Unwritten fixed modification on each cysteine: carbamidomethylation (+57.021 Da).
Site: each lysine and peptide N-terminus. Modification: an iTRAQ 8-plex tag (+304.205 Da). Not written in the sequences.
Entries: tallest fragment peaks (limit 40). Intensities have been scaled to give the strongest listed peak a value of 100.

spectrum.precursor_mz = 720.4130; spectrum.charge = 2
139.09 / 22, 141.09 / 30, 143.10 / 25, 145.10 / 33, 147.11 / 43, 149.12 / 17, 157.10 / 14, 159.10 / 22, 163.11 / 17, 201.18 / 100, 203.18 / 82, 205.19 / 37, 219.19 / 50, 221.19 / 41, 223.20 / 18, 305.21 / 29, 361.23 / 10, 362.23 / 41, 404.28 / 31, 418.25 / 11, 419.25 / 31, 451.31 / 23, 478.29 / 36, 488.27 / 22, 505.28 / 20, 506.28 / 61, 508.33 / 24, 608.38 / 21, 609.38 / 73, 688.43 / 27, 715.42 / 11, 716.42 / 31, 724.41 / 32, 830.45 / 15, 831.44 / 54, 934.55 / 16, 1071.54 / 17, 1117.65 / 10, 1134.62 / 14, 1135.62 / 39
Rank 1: GGSPLN(+0.98)TGK 99%
PTMs: deamidation on N6 | Formula: C48[13C]14H106N16[15N]2O20 | Theoretical neutral mass: 1438.8241 Da | Error: -8.8 ppm | Matched intensity: 40% | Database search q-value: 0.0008 | Neutral mass: 1438.811 Da | Residues whose order the peaks leave open: P4-L5
Identified fragments:
tag ion: 305.21
b1: 362.23
b2: 419.25
y1: 451.31
a3: 478.29
b3-18: 488.27
b3: 506.28
y2: 508.33
y3: 609.38
a5: 688.43
b5: 716.42
y4: 724.41
b6: 831.44
y6: 934.55

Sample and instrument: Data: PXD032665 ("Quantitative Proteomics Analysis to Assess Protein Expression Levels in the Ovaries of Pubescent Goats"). Sample: Capra hircus. Conditions of this sample: strain: Anhui white goat; material: ovary; itraq mix: prepubertal and pubertal ovaries. Proteolysis was carried out with trypsin. Which instrument? Q Exactive HF.